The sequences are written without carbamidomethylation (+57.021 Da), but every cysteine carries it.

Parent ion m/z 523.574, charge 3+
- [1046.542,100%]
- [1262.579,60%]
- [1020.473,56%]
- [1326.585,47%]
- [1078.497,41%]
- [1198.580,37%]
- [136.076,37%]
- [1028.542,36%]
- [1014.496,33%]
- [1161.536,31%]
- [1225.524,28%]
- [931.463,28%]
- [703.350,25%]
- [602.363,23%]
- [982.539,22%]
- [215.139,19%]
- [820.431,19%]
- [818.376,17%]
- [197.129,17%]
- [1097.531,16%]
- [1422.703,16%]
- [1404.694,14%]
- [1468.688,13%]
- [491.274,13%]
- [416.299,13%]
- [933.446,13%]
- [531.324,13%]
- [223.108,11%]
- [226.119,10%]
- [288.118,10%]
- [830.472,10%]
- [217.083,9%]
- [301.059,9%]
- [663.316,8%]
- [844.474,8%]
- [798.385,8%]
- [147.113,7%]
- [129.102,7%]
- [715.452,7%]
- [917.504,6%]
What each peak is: y5 = 703.350; y6 +D = 818.376; y7 +I = 931.463; y8 +M(+15.99) = 1078.497; y9 +M(+15.99) = 1225.524; y10 +T = 1326.585; y8-CH4SO = 1014.496; y9-CH4SO = 1161.536; y10-CH4SO = 1262.579; a2 = 215.139
Interpretation: ELTM(+15.99)M(+15.99)IDEENRR
Match confidence: very high
Other possibilities: none in contention
Modifications: oxidation on M4 and oxidation on M5
Molecular formula: C61H105N19O25S2
Explained intensity: 37%
Order not fixed by the main ion series: E1-L2, E8-R12

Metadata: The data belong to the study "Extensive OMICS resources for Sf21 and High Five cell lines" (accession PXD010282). The study covers Spodoptera frugiperda and Trichoplusia ni. Protease used: trypsin. Processing: isotope clusters collapsed and converted to charge 1; other peaks left as measured.